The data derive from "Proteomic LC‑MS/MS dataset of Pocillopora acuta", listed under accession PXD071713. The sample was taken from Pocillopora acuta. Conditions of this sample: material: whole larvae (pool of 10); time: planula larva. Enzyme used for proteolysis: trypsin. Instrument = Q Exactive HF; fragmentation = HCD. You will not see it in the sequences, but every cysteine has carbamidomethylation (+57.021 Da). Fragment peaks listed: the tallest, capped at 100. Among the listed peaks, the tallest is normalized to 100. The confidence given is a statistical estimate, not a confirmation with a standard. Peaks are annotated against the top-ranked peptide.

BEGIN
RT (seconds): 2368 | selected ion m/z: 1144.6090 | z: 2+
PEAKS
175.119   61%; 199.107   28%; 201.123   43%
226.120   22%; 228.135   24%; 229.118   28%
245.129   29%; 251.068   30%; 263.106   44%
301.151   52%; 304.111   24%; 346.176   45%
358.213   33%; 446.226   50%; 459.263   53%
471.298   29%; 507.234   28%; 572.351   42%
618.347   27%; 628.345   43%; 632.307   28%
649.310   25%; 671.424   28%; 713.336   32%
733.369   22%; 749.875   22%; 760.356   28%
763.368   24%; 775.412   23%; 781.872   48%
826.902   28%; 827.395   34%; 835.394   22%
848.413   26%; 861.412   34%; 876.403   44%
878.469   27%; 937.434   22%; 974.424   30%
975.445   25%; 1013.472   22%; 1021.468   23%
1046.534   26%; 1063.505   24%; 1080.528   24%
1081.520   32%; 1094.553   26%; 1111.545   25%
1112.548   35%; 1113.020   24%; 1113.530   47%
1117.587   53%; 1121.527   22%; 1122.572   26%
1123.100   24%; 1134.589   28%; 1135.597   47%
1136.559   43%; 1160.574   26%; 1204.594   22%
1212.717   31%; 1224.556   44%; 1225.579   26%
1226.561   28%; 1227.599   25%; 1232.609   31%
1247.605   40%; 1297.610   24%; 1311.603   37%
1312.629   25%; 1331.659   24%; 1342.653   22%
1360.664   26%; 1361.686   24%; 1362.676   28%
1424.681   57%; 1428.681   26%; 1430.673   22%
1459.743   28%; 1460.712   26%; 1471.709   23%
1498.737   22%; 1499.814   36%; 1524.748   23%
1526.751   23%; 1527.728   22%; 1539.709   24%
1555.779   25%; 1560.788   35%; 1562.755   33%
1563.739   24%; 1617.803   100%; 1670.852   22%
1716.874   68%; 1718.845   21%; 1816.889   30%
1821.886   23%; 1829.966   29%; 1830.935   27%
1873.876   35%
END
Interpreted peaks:
* 618.347 = y6
* 733.369 = y7
* 848.413 = y8
* 1117.587 = y10
* 1232.609 = y11
* 1331.659 = y12
* 1459.743 = y13
* 1560.788 = y14
* 1617.803 = y15
* 1716.874 = y16
* 1829.966 = y17
* 199.107 = b2
* 346.176 = b3
* 459.263 = b4
* 572.351 = b5
* 671.424 = b6
* 1670.852 = b15
* 1135.597 = p-18^2
* 358.213 = PFL internal
* 471.298 = PFLL internal
Proposed sequence: TPFLLVGTQVDLRDDAGTIEK (99%)
PTMs: none; Elemental formula: C101H166N26O34; Error: -1.1 ppm; Matched intensity: 24%; Cleavages seen: 13 of 20